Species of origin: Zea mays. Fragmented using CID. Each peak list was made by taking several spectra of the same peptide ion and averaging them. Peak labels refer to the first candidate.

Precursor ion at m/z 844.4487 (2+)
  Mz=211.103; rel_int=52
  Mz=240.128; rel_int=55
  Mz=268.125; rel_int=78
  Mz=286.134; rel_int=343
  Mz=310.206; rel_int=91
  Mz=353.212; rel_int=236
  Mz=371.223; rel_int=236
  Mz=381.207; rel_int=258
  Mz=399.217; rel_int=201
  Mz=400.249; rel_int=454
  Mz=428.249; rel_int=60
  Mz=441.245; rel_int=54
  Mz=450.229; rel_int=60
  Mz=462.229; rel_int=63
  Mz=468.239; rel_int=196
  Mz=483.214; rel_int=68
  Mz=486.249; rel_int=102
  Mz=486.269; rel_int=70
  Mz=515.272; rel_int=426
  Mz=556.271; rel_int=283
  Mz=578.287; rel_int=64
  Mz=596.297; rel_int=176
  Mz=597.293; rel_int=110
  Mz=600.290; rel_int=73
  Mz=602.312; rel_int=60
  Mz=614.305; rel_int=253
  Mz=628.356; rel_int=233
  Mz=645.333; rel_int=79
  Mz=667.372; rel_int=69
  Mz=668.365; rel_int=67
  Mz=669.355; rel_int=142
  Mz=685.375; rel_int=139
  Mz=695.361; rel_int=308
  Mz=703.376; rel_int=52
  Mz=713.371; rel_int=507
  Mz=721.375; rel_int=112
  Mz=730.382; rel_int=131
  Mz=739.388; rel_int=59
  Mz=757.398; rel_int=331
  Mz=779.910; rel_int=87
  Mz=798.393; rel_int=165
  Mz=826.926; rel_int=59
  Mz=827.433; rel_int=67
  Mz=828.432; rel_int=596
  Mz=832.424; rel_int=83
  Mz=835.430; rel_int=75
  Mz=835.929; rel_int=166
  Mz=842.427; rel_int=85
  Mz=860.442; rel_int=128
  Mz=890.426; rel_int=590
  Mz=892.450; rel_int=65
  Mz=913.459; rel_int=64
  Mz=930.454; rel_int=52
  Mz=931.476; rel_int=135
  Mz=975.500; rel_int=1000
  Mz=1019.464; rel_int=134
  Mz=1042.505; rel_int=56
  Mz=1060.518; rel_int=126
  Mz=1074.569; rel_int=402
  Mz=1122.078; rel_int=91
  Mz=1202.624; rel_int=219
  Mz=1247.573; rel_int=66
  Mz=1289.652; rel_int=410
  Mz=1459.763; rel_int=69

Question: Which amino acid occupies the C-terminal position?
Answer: Residue: lysine (K).

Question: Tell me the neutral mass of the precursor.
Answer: Mass (neutral) 1686.883 Da, computed as (m/z − 1.00728) × 2.

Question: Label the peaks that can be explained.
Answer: 400.249 y4, 515.272 y5, 628.356 y6, 757.398 y7, 828.432 y8, 975.500 y9, 1074.569 y10, 1202.624 y11, 1289.652 y12, 645.333 y12^2+, 1459.763 y14, 730.382 y14^2+, 779.910 y15^2+, 286.134 b3, 399.217 b4, 486.249 b5, 614.305 b6, 713.371 b7, 860.442 b8, 931.476 b9, 1060.518 b10, 739.388 y7-H2O, 721.375 y14-H2O^2+, 211.103 b2-H2O, 268.125 b3-H2O, 381.207 b4-H2O, 468.239 b5-H2O, 596.297 b6-H2O, 695.361 b7-H2O, 842.427 b8-H2O, 913.459 b9-H2O, 1042.505 b10-H2O, 371.223 a4, 685.375 a7, 835.430 prec-H2O^2+, 835.929 prec-NH3^2+, 428.249 int ISQV, 462.229 int SQVF, 597.293 b6-H2O isotope

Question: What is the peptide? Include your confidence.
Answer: EVGISQVFAEIDPVGK, high, 99%

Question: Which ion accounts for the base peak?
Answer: mz=975.500; ion=y9; description=the last 9 residues (FAEIDPVGK), charge 1+